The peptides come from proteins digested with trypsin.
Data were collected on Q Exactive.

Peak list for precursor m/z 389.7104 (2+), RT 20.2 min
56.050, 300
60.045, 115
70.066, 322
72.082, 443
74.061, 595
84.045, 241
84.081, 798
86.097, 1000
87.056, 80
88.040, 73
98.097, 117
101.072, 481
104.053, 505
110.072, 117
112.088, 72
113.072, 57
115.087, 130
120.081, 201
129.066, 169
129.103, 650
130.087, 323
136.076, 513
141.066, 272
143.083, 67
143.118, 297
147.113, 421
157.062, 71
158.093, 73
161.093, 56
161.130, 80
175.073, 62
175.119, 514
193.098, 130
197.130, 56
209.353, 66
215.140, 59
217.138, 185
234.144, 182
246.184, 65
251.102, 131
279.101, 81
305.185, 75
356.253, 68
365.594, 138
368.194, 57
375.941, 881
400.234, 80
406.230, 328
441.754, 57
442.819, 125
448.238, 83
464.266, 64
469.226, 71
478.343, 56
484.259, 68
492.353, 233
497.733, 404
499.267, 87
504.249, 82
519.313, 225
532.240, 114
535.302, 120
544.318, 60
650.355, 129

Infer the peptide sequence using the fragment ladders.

Since the precursor at m/z 389.7104 has charge 2+, its neutral mass is 777.406 Da.

With water plus a proton (19.018) as the starting point, the y ladder from the C-terminus reads:
y1 147.113: +128.095 = K
y2 234.144: +87.031 = S
y3 305.185: +71.041 = A
y4 406.230: +101.045 = T
y5 519.313: +113.083 = L/I
y6 650.355: +131.042 = M
From the end of the y ladder to the whole peptide (MH+): 128.06 = possibly Q, or A + G

These singly charged ions give only part of the sequence: <gap 128.06>MLTASK. L = Leu or Ile.

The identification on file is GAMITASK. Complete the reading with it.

Gap 128.06 -> GA (128.059)
Calculated mass 777.405 Da; observed 777.406 Da.

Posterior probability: 99%
Fragment assignments: 86.097 [Imm-L/I], 84.081 [Imm-K-NH3], 129.103 [y1-H2O], 74.061 [Imm-T], 104.053 [Imm-M], 101.072 [a2], 147.113 [y1], 406.230 [y4], 130.087 [y1-NH3], 519.313 [y5], 234.144 [y2], 129.066 [b2], 650.355 [y6], 60.045 [Imm-S], 305.185 [y3]